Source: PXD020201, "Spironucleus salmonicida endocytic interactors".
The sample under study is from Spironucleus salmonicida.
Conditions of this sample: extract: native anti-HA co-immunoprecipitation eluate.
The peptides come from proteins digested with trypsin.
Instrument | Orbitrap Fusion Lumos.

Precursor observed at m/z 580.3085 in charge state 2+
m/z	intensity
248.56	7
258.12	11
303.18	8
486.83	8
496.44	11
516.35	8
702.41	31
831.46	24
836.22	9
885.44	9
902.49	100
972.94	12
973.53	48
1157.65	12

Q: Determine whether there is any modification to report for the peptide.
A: The answer is no.

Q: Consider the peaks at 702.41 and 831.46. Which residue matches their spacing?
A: The observed gap, 129.05, agrees with the residue mass of glutamate (E), 129.04.

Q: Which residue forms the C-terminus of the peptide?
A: Lysine, written K.

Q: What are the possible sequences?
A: WAAEADKLQK (prob. 99%)

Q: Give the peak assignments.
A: 516.35 [y4], 702.41 [y6 +AD], 831.46 [y7 +E], 902.49 [y8 +A], 973.53 [y9 +A], 258.12 [b2 +WA], 885.44 [b8]

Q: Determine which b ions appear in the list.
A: b2 and b8.

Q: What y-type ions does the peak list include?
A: y4, y6, y7, y8 and y9.